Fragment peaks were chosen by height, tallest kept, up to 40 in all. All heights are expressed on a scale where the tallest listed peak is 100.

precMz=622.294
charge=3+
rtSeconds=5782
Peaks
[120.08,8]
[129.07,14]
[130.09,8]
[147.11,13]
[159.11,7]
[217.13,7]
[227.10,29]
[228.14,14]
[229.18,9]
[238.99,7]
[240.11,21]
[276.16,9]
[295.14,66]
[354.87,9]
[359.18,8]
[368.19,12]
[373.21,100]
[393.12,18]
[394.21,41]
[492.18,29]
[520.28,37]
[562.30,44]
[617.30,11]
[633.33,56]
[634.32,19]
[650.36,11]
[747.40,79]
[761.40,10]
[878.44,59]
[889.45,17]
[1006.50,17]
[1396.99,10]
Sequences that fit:
#1 S[Phospho]PQVPAAQQMLNFPEK [99%]
Chemical formula: C79H126N21O27PS | Monoisotopic mass: 1863.8590 Da | Matched intensity: 87% | Protein: SWI/SNF complex subunit SMARCC1 (SMARCC1, Q92922) | Organism: Homo sapiens | Precursor neutral mass: 1863.860 Da
Assigned peaks:
imm F	120.08
y1-NH3+	130.09
y1+	147.11
internal PE	227.10
internal QV	228.14
y2+	276.16
b3-H3PO4+	295.14
internal PAAQ	368.19
y3+	373.21
b3+	393.12
b4-H3PO4+	394.21
b4+	492.18
y4+	520.28
b6-H3PO4+	562.30
y5-NH3+	617.30
b7-H3PO4+	633.33
y5+	634.32
y6+	747.40
b8-H3PO4+	761.40
y7+	878.44
b9-H3PO4+	889.45
y8+	1006.50

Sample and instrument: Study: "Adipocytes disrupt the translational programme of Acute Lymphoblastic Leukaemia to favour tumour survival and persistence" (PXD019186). The biological source of the sample is Homo sapiens. The sample: strain: Nalm-6; material: leukaemia cells isolated from co-culture; health: acute lymphoblastic leukaemia; medium: RPMI 1640 with 10% FBS; extract: phosphopeptides (TiO2 enrichment). Digested with trypsin. The instrument was Q Exactive.